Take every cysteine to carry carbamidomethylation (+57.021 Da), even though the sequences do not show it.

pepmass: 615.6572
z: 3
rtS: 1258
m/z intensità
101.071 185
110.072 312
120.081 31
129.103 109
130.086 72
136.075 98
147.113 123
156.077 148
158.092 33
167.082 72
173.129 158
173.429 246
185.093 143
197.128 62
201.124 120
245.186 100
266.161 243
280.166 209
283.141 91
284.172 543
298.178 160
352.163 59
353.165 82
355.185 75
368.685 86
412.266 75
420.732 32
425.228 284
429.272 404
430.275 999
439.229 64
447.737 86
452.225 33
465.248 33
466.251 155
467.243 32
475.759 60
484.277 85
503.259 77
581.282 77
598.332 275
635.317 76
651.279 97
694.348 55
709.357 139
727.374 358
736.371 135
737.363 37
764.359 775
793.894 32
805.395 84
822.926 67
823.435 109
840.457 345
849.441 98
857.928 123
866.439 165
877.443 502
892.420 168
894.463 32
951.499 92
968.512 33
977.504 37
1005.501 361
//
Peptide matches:
1) LSYRDELQLENSIHK - 99%
Modifications: none | Precursor mass error: +3.8 ppm | Explained intensity: 57% | Bonds covered: 10 of 14 | Observed mass: 1843.950 Da | Stretches of unproven order: Y3-D5, N11-I13
Matched peaks: 147.113 y1+, 284.172 y2+, 598.332 y5+, 727.374 y6+, 840.457 y7+, 420.732 y7++, 968.512 y8+, 822.926 y13++, 866.439 y14++, 201.124 b2+, 635.317 b5+, 764.359 b6+, 877.443 b7+, 439.229 b7++, 1005.501 b8+, 503.259 b8++, 129.103 y1-H2O+, 130.086 y1-NH3+, 266.161 y2-H2O+, 709.357 y6-H2O+, 355.185 y6-H2O++, 823.435 y7-NH3+, 951.499 y8-NH3+, 475.759 y8-H2O++, 857.928 y14-NH3++, 173.129 a2+, 977.504 a8+, 452.225 int. NSIH, 484.277 int. ELQL, 101.071 immonium Q, 110.072 immonium H, 136.075 immonium Y

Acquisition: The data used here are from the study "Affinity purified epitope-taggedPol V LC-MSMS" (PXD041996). Sample from Arabidopsis thaliana. RNA polymerase V was affinity purified from an Arabidopsis thaliana T87 cell line stably expressing FLAG-tagged NRPE1 and analysed by LC-MS/MS to confirm its subunit composition, supporting a cryo-EM structure of the Pol V elongation complex bound to KTF1. A single run was acquired. Sample details: strain: T87 cell line; material: cultured cells; genotype: stably expressing 3xFLAG-10xHis-NRPE1 and GFP; extract: anti-FLAG affinity purified Pol V complex; medium: JPL3 medium. Proteins were subjected to digestion with trypsin. Instrument = Q Exactive; fragmentation = HCD.